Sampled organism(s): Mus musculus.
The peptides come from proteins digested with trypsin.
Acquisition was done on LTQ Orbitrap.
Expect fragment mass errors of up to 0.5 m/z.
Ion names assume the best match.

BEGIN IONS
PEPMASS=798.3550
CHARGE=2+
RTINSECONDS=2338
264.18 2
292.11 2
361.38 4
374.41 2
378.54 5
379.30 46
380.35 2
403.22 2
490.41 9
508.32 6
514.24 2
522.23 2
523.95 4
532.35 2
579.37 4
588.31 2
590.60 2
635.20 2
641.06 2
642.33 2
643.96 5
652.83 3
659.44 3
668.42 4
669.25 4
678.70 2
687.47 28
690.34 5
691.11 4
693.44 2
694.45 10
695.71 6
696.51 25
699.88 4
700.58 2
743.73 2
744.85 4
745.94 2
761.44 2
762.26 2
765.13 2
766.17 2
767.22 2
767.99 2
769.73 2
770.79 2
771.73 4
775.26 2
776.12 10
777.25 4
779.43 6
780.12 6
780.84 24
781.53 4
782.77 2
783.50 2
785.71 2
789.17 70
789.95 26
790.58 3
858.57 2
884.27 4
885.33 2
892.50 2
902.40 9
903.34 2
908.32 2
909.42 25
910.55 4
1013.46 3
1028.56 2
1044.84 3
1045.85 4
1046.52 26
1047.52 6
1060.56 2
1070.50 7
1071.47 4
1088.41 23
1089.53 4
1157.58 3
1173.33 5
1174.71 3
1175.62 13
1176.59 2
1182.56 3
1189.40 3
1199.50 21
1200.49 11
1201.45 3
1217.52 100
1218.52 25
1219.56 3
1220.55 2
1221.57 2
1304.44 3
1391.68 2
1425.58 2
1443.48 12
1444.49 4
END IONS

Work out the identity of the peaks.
[(379.30, "y3 +PEK(+6.02)"), (508.32, "y4 +E"), (694.45, "y5 +W"), (909.42, "y7 +NT"), (1046.52, "y8 +H"), (1175.62, "y9 +E"), (588.31, "y9²⁺"), (652.83, "y10²⁺ +E"), (1391.68, "y11 +S"), (696.51, "y11²⁺"), (292.11, "b3 +GFS"), (902.40, "b8"), (1088.41, "b9 +W"), (1217.52, "b10 +E"), (1443.48, "b12 +PE"), (892.50, "y7-NH3"), (1028.56, "y8-H2O"), (1157.58, "y9-H2O"), (403.22, "b4-H2O"), (1070.50, "b9-H2O"), (1199.50, "b10-H2O"), (1425.58, "b12-H2O"), (522.23, "a5"), (687.47, "y11-H2O²⁺ or b6"), (789.17, "precursor-H2O²⁺"), (380.35, "y3+i"), (903.34, "b8+i"), (910.55, "y7+i"), (1047.52, "y8+i"), (1089.53, "b9+i"), (1176.59, "y9+i"), (1218.52, "b10+i"), (1444.49, "b12+i")]

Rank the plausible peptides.
  GFSEEHNTWEPEK(+6.02) 0.99